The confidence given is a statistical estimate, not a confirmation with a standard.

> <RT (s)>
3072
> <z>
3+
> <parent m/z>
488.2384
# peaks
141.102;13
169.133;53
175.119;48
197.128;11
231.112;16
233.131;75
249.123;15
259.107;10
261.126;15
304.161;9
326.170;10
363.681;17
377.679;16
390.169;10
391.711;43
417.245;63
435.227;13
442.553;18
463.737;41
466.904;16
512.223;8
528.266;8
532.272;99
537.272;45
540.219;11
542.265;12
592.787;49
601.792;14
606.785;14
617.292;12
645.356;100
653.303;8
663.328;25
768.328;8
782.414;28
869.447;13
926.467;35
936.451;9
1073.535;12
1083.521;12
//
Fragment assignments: 175.12 [y1 +R] | 304.16 [y2 +E] | 417.25 [y3 +L] | 532.27 [y4 +D] | 645.36 [y5 +L] | 782.41 [y6 +H] | 391.71 [y6(2+)] | 869.45 [y7 +S] | 435.23 [y7(2+)] | 926.47 [y8 +G] | 463.74 [y8(2+)] | 1073.54 [y9 +F] | 537.27 [y9(2+)] | 601.79 [y10(2+) +E] | 261.13 [b2 +M[+15.9949]L] | 390.17 [b3 +E] | 528.27 [y9-H2O(2+)] | 592.79 [y10-H2O(2+)] | 197.13 [b2-CH4SO] | 326.17 [b3-CH4SO] | 617.29 [b6-CH4SO] | 233.13 [a2] | 466.90 [prec-CH4SO(3+)]
Sequence: M[+15.9949]LEFGSHLDLER
Reliability: near certain
PTMs: oxidation on M1
Elemental formula: C63H99N17O21S
Error: +0.8 ppm
Matched intensity: 74%
Bonds covered: 10 of 11
Precursor neutral mass: 1461.693 Da

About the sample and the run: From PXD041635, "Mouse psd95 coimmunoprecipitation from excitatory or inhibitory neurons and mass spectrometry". The sample was prepared from Mus musculus. Proteins were subjected to digestion with trypsin. Spectra were recorded on LTQ using HCD fragmentation.